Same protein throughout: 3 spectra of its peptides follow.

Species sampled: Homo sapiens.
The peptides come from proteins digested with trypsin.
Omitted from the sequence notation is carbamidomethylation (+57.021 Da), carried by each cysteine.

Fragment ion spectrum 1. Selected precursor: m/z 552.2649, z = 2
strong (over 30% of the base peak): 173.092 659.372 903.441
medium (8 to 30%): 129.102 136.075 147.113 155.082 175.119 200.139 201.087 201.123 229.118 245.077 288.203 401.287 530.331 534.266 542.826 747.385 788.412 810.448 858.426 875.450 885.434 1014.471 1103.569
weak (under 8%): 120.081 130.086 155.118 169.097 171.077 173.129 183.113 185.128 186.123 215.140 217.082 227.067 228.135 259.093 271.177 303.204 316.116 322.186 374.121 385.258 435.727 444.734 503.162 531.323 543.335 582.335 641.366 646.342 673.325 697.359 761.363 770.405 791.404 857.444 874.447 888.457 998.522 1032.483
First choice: AEDEEELLR [0.99]
Assignments: 173.092 = a2; 175.119 = y1; 201.087 = b2; 217.082 = ED-CO internal; 227.067 = ED-H2O internal; 245.077 = ED internal; 259.093 = EE internal; 271.177 = y2-NH3; 288.203 = y2; 316.116 = b3; 374.121 = EDE internal; 401.287 = y3; 503.162 = EDEE internal; 530.331 = y4; 641.366 = y5-H2O; 659.372 = y5; 770.405 = y6-H2O; 788.412 = y6; 885.434 = y7-H2O; 903.441 = y7; 1014.471 = y8-H2O; 1032.483 = y8

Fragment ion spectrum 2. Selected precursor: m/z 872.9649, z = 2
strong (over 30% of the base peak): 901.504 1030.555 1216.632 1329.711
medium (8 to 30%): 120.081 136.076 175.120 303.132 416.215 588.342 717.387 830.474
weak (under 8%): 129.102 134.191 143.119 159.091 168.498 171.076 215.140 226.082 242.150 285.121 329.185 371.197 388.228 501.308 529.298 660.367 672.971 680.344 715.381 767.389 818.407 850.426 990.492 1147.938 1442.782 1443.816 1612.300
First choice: SSQLLWEALESLVNR [0.99]
Assignments: 159.091 = imm. W; 175.120 = y1; 242.150 = QL internal; 285.121 = b3-H2O; 303.132 = b3; 329.185 = SQL internal; 371.197 = y3-NH3; 388.228 = y3; 416.215 = b4; 501.308 = y4; 529.298 = b5; 588.342 = y5; 715.381 = b6; 717.387 = y6; 830.474 = y7; 901.504 = y8; 1030.555 = y9; 1216.632 = y10; 1329.711 = y11; 1442.782 = y12

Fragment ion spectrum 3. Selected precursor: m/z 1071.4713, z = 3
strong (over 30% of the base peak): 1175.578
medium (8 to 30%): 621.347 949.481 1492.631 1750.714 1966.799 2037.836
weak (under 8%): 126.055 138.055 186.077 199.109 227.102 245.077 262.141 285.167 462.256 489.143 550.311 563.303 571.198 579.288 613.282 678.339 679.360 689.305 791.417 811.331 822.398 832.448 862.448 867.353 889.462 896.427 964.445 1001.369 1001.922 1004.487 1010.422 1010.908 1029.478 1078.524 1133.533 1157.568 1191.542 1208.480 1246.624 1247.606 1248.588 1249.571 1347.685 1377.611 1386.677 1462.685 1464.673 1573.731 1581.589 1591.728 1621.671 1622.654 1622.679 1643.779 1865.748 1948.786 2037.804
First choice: GARPPAAGPGGDEDEDEEDTAPESALDTSLDK [0.99]
Assignments: 199.109 = PE-CO internal; 227.102 = PE internal; 245.077 = DE internal; 262.141 = y2; 285.167 = b3; 462.256 = y4; 489.143 = DEDE internal; 550.311 = b6; 563.303 = y5; 571.198 = PGGDED internal; 579.288 = y11-H2O 2+; 613.282 = PESALD internal; 621.347 = b7; 678.339 = y6; 689.305 = b15 2+; 791.417 = y7; 811.331 = b17 2+; 832.448 = b10; 862.448 = y8; 867.353 = b18-NH3 2+; 889.462 = b11; 949.481 = y9; 1004.487 = b12; 1010.422 = b21-H2O 2+; 1010.908 = b21-NH3 2+; 1078.524 = y10; 1133.533 = b13; 1157.568 = y11-H2O; 1175.578 = y11; 1246.624 = y12; 1347.685 = y13; 1377.611 = b15; 1462.685 = y14; 1492.631 = b16; 1573.731 = y15-H2O; 1591.728 = y15; 1621.671 = b17; 1622.679 = b17 M+1; 1750.714 = b18; 1865.748 = b19; 1948.786 = b20-H2O; 1966.799 = b20; 2037.836 = b21

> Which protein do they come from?
Inverted formin-2 (INF2, Q27J81).

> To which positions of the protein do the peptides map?
AEDEEELLR (253-261), SSQLLWEALESLVNR (307-321), GARPPAAGPGGDEDEDEEDTAPESALDTSLDK (1160-1191).

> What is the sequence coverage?
Covered residues: 56/1249 (4%).